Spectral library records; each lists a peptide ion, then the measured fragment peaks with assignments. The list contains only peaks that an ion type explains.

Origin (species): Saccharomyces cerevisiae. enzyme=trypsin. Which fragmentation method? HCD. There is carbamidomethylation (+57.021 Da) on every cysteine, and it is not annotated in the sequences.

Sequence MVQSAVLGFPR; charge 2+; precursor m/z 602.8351
86.097 28 imm L/I
101.072 30 imm Q
104.054 16 imm M
120.082 19 imm F
143.119 5 int(AV-CO)
171.115 5 int(AV)
175.121 11 y(1)
185.167 7 int(VL-CO)
198.090 9 int(QS-H2O)
200.141 4 int(VQ-CO)
203.124 100 a(2)
213.162 4 int(VL)
216.100 12 int(QS)
228.136 13 int(VQ)
231.118 27 b(2)
240.137 3 int(SAV-H2O)
255.148 14 y(2)-NH3
258.147 4 int(SAV)
269.127 7 int(QSA-H2O)
272.175 19 y(2)
287.138 7 int(QSA)
359.179 19 b(3)
386.208 4 int(VQSA)
419.245 9 y(3)
428.201 5 b(4)-H2O
446.212 3 b(4)
476.267 71 y(4)
478.775 46 y(9)-H2O++
499.240 7 b(5)-H2O
517.249 5 b(5)
589.352 60 y(5)
616.319 3 b(6)
688.421 52 y(6)
759.459 41 y(7)
768.413 6 b(8)-H2O
846.491 92 y(8)
956.539 8 y(9)-H2O
957.525 15 y(9)-NH3
974.551 77 y(9)
1073.620 7 y(10)
Confidence in the match: secure

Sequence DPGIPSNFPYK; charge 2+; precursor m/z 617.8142
86.097 100 imm L/I
129.103 17 y(1)-H2O
130.087 14 y(1)-NH3
136.077 4 imm Y
147.114 30 y(1)
185.094 3 a(2)
213.090 10 b(2)
252.101 3 b(3)-H2O
270.112 22 b(3)
355.203 7 a(4)
383.198 2 b(4)
407.234 6 y(3)
852.433 14 y(7)
Confidence in the match: probable